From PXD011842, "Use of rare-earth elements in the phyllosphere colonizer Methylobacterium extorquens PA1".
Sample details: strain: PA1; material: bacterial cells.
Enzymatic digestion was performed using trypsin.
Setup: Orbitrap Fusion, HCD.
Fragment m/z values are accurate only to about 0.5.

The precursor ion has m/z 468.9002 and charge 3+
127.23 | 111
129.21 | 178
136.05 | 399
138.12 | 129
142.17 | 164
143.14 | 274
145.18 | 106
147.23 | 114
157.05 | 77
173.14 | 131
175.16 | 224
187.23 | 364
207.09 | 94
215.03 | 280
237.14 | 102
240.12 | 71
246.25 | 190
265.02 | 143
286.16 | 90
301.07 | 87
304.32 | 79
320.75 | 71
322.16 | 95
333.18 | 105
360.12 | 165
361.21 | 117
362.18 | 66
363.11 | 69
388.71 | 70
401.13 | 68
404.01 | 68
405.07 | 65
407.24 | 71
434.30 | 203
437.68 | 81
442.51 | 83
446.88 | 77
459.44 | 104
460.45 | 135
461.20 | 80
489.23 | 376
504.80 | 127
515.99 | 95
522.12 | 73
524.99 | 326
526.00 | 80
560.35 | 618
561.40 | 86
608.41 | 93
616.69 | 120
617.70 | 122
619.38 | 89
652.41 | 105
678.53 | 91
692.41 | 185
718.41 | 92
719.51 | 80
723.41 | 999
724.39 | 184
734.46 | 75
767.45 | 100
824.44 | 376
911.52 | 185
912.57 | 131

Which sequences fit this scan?
ATAIHYENATSAR - firm, 98%

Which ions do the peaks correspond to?
175.16,y1
246.25,y2
333.18,y3
434.30,y4
619.38,y6
911.52,y8
524.99,y9++
173.14,b2
145.18,a2
136.05,immonium Y
912.57,y8 13C